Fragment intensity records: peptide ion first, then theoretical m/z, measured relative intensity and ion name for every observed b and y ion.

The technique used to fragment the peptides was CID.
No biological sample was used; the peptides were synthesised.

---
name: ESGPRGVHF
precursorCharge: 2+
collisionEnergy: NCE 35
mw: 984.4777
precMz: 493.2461
peaks:
- Mz: 410.707
  abundance: 999
  annotation: "b8++"
- Mz: 683.347
  abundance: 310
  annotation: "b7+"
- Mz: 385.209
  abundance: 270
  annotation: "y7++"
- Mz: 428.725
  abundance: 250
  annotation: "y8++"
- Mz: 303.145
  abundance: 230
  annotation: "y2+"
- Mz: 402.214
  abundance: 110
  annotation: "y3+"
- Mz: 820.406
  abundance: 90
  annotation: "b8+"
- Mz: 166.086
  abundance: 80
  annotation: "y1+"
- Mz: 769.410
  abundance: 60
  annotation: "y7+"
- Mz: 371.156
  abundance: 30
  annotation: "b4+"
- Mz: 459.235
  abundance: 30
  annotation: "y4+"
- Mz: 217.082
  abundance: 20
  annotation: "b2+"
- Mz: 342.177
  abundance: 20
  annotation: "b7++"
- Mz: 356.698
  abundance: 20
  annotation: "y6++"
- Mz: 527.257
  abundance: 20
  annotation: "b5+"
- Mz: 712.389
  abundance: 20
  annotation: "y6+"

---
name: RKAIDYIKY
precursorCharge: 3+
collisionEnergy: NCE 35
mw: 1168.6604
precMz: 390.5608
peaks:
- Mz: 292.679
  abundance: 999
  annotation: "b5++"
- Mz: 182.081
  abundance: 920
  annotation: "y1+"
- Mz: 586.324
  abundance: 744
  annotation: "y4+"
- Mz: 494.801
  abundance: 666
  annotation: "b8++"
- Mz: 860.499
  abundance: 646
  annotation: "b7+"
- Mz: 423.260
  abundance: 372
  annotation: "y3+"
- Mz: 701.350
  abundance: 333
  annotation: "y5+"
- Mz: 310.176
  abundance: 313
  annotation: "y2+"
- Mz: 235.166
  abundance: 255
  annotation: "b4++"
- Mz: 430.753
  abundance: 255
  annotation: "b7++"
- Mz: 584.352
  abundance: 235
  annotation: "b5+"
- Mz: 374.211
  abundance: 215
  annotation: "b6++"
- Mz: 469.325
  abundance: 215
  annotation: "b4+"
- Mz: 356.240
  abundance: 196
  annotation: "b3+"
- Mz: 293.665
  abundance: 157
  annotation: "y4++"
- Mz: 285.203
  abundance: 137
  annotation: "b2+"
- Mz: 351.179
  abundance: 98
  annotation: "y5++"
- Mz: 747.415
  abundance: 98
  annotation: "b6+"
- Mz: 407.721
  abundance: 78
  annotation: "y6++"

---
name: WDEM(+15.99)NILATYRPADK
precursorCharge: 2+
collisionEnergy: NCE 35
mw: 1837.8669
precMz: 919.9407
peaks:
- Mz: 769.388
  abundance: 999
  annotation: "y13++"
- Mz: 1034.563
  abundance: 761
  annotation: "y9+"
- Mz: 850.442
  abundance: 666
  annotation: "y7+"
- Mz: 846.888
  abundance: 476
  annotation: "b14++"
- Mz: 749.394
  abundance: 285
  annotation: "y6+"
- Mz: 1409.652
  abundance: 285
  annotation: "b11+"
- Mz: 430.230
  abundance: 238
  annotation: "y4+"
- Mz: 586.331
  abundance: 238
  annotation: "y5+"
- Mz: 704.866
  abundance: 190
  annotation: "y12++"
- Mz: 805.319
  abundance: 190
  annotation: "b6+"
- Mz: 705.330
  abundance: 143
  annotation: "b11++"
- Mz: 789.375
  abundance: 143
  annotation: "b13++"
- Mz: 826.901
  abundance: 143
  annotation: "y14++"
- Mz: 1692.769
  abundance: 143
  annotation: "b14+"
- Mz: 692.234
  abundance: 95
  annotation: "b5+"
- Mz: 989.440
  abundance: 95
  annotation: "b8+"
- Mz: 1147.647
  abundance: 95
  annotation: "y10+"
- Mz: 1253.551
  abundance: 95
  annotation: "b10+"
- Mz: 1261.690
  abundance: 95
  annotation: "y11+"
- Mz: 431.156
  abundance: 48
  annotation: "b3+"
- Mz: 1090.487
  abundance: 48
  annotation: "b9+"

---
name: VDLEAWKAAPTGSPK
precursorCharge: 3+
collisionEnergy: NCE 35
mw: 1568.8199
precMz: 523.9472
peaks:
- Mz: 678.370
  abundance: 999
  annotation: "y13++"
- Mz: 586.320
  abundance: 649
  annotation: "y6+"
- Mz: 735.883
  abundance: 460
  annotation: "y14++"
- Mz: 621.828
  abundance: 380
  annotation: "y12++"
- Mz: 492.761
  abundance: 320
  annotation: "b9++"
- Mz: 557.306
  abundance: 250
  annotation: "y11++"
- Mz: 293.663
  abundance: 240
  annotation: "y6++"
- Mz: 457.229
  abundance: 150
  annotation: "b4+"
- Mz: 728.394
  abundance: 120
  annotation: "y8+"
- Mz: 215.103
  abundance: 110
  annotation: "b2+"
- Mz: 428.748
  abundance: 90
  annotation: "y9++"
- Mz: 620.322
  abundance: 90
  annotation: "b12++"
- Mz: 714.346
  abundance: 90
  annotation: "b6+"
- Mz: 984.515
  abundance: 80
  annotation: "b9+"
- Mz: 489.267
  abundance: 70
  annotation: "y5+"
- Mz: 657.357
  abundance: 70
  annotation: "y7+"
- Mz: 913.478
  abundance: 70
  annotation: "b8+"
- Mz: 421.724
  abundance: 40
  annotation: "b7++"
- Mz: 591.811
  abundance: 40
  annotation: "b11++"
- Mz: 328.187
  abundance: 30
  annotation: "b3+"
- Mz: 388.219
  abundance: 30
  annotation: "y4+"
- Mz: 541.287
  abundance: 30
  annotation: "b10++"
- Mz: 663.838
  abundance: 30
  annotation: "b13++"
- Mz: 712.364
  abundance: 30
  annotation: "b14++"
- Mz: 856.489
  abundance: 30
  annotation: "y9+"
- Mz: 244.166
  abundance: 20
  annotation: "y2+"
- Mz: 329.182
  abundance: 20
  annotation: "y7++"
- Mz: 842.441
  abundance: 20
  annotation: "b7+"
- Mz: 331.198
  abundance: 10
  annotation: "y3+"

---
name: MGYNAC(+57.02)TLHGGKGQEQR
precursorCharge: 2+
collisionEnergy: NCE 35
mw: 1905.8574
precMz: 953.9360
peaks:
- Mz: 859.438
  abundance: 999
  annotation: "y8+"
- Mz: 996.497
  abundance: 749
  annotation: "y9+"
- Mz: 1048.434
  abundance: 416
  annotation: "b9+"
- Mz: 617.300
  abundance: 309
  annotation: "y5+"
- Mz: 1109.581
  abundance: 226
  annotation: "y10+"
- Mz: 802.417
  abundance: 214
  annotation: "y7+"
- Mz: 1210.629
  abundance: 214
  annotation: "y11+"
- Mz: 1290.572
  abundance: 214
  annotation: "b12+"
- Mz: 778.373
  abundance: 143
  annotation: "y14++"
- Mz: 1604.694
  abundance: 143
  annotation: "b15+"
- Mz: 1370.659
  abundance: 131
  annotation: "y12+"
- Mz: 1105.455
  abundance: 119
  annotation: "b10+"
- Mz: 721.352
  abundance: 95
  annotation: "y13++"
- Mz: 745.395
  abundance: 95
  annotation: "y6+"
- Mz: 888.416
  abundance: 95
  annotation: "y16++"
- Mz: 303.178
  abundance: 83
  annotation: "y2+"
- Mz: 685.833
  abundance: 83
  annotation: "y12++"
- Mz: 911.375
  abundance: 59
  annotation: "b8+"
- Mz: 1162.477
  abundance: 59
  annotation: "b11+"
- Mz: 537.213
  abundance: 48
  annotation: "b5+"
- Mz: 1441.696
  abundance: 48
  annotation: "y13+"
- Mz: 1732.753
  abundance: 48
  annotation: "b16+"
- Mz: 432.220
  abundance: 36
  annotation: "y3+"
- Mz: 560.279
  abundance: 36
  annotation: "y4+"
- Mz: 605.818
  abundance: 36
  annotation: "y11++"
- Mz: 1475.652
  abundance: 36
  annotation: "b14+"
- Mz: 466.175
  abundance: 24
  annotation: "b4+"
- Mz: 866.880
  abundance: 24
  annotation: "b16++"
- Mz: 1347.593
  abundance: 24
  annotation: "b13+"
- Mz: 352.133
  abundance: 12
  annotation: "b3+"
- Mz: 697.243
  abundance: 12
  annotation: "b6+"
- Mz: 798.291
  abundance: 12
  annotation: "b7+"

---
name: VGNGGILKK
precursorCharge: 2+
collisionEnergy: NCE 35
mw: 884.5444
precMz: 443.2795
peaks:
- Mz: 393.745
  abundance: 999
  annotation: "y8++"
- Mz: 365.235
  abundance: 679
  annotation: "y7++"
- Mz: 786.483
  abundance: 300
  annotation: "y8+"
- Mz: 615.419
  abundance: 280
  annotation: "y6+"
- Mz: 729.462
  abundance: 260
  annotation: "y7+"
- Mz: 558.397
  abundance: 160
  annotation: "y5+"
- Mz: 739.446
  abundance: 140
  annotation: "b8+"
- Mz: 147.113
  abundance: 130
  annotation: "y1+"
- Mz: 388.292
  abundance: 130
  annotation: "y3+"
- Mz: 275.208
  abundance: 120
  annotation: "y2+"
- Mz: 385.183
  abundance: 110
  annotation: "b5+"
- Mz: 157.097
  abundance: 90
  annotation: "b2+"
- Mz: 611.351
  abundance: 70
  annotation: "b7+"
- Mz: 271.140
  abundance: 60
  annotation: "b3+"
- Mz: 498.267
  abundance: 50
  annotation: "b6+"
- Mz: 501.376
  abundance: 50
  annotation: "y4+"
- Mz: 328.162
  abundance: 40
  annotation: "b4+"
- Mz: 370.227
  abundance: 30
  annotation: "b8++"
- Mz: 308.213
  abundance: 10
  annotation: "y6++"

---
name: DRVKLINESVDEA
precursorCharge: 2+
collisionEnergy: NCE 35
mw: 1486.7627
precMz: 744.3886
peaks:
- Mz: 635.344
  abundance: 999
  annotation: "b11++"
- Mz: 699.865
  abundance: 400
  annotation: "b12++"
- Mz: 725.467
  abundance: 340
  annotation: "b6+"
- Mz: 686.875
  abundance: 310
  annotation: "y12++"
- Mz: 968.552
  abundance: 190
  annotation: "b8+"
- Mz: 577.830
  abundance: 160
  annotation: "b10++"
- Mz: 612.383
  abundance: 130
  annotation: "b5+"
- Mz: 499.299
  abundance: 120
  annotation: "b4+"
- Mz: 839.510
  abundance: 110
  annotation: "b7+"
- Mz: 1154.653
  abundance: 90
  annotation: "b10+"
- Mz: 1269.680
  abundance: 70
  annotation: "b11+"
- Mz: 371.204
  abundance: 50
  annotation: "b3+"
- Mz: 484.780
  abundance: 50
  annotation: "b8++"
- Mz: 763.310
  abundance: 50
  annotation: "y7+"
- Mz: 520.225
  abundance: 40
  annotation: "y5+"
- Mz: 649.268
  abundance: 40
  annotation: "y6+"
- Mz: 876.395
  abundance: 40
  annotation: "y8+"
- Mz: 1055.584
  abundance: 40
  annotation: "b9+"
- Mz: 272.135
  abundance: 30
  annotation: "b2+"
- Mz: 334.124
  abundance: 30
  annotation: "y3+"
- Mz: 528.296
  abundance: 30
  annotation: "b9++"
- Mz: 989.479
  abundance: 30
  annotation: "y9+"
- Mz: 1117.573
  abundance: 30
  annotation: "y10+"
- Mz: 559.290
  abundance: 20
  annotation: "y10++"
- Mz: 608.825
  abundance: 20
  annotation: "y11++"
- Mz: 1216.642
  abundance: 20
  annotation: "y11+"
- Mz: 420.259
  abundance: 10
  annotation: "b7++"